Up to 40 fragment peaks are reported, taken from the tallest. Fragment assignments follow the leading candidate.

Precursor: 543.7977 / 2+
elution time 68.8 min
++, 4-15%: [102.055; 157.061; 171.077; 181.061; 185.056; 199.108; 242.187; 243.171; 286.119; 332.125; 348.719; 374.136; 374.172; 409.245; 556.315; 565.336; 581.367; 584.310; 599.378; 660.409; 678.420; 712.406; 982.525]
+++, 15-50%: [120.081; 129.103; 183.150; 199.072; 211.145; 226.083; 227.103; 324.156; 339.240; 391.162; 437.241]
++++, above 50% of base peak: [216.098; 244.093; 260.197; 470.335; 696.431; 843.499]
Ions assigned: 260.197 [y2 +KL] | 470.335 [y4 +PI] | 599.378 [y5 +E] | 696.431 [y6 +P] | 348.719 [y6^2] | 843.499 [y7 +F] | 244.093 [b2 +NE] | 391.162 [b3 +F] | 242.187 [y2-H2O] | 243.171 [y2-NH3] | 581.367 [y5-H2O] | 678.420 [y6-H2O] | 226.083 [b2-H2O] | 374.136 [b3-NH3] | 216.098 [a2] | 183.150 [internal PI-CO] | 199.108 [internal PE-CO] | 211.145 [internal PI] | 227.103 [internal PE] | 324.156 [internal PEP] | 339.240 [internal PIK] | 374.172 [internal EFP] | 437.241 [internal PEPI] | 565.336 [internal PEPIK] | 102.055 [imm. E] | 120.081 [imm. F]
Possible sequences: {"NEFPEPIKL": 0.99}
Chemical formula: C51H79N11O15
Precursor mass error: +4.7 ppm
Bonds covered: 5 of 8
From protein: Ras-related protein Rab-7a (RAB7A, P51149)
Residues: 184-192
Order not fixed by the main ion series: N1-E2, P6-I7, K8-L9

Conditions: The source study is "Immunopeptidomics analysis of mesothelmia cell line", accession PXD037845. Sample from Homo sapiens. Sample preparation did not include digestion with a protease. MS/MS acquired on Orbitrap Fusion.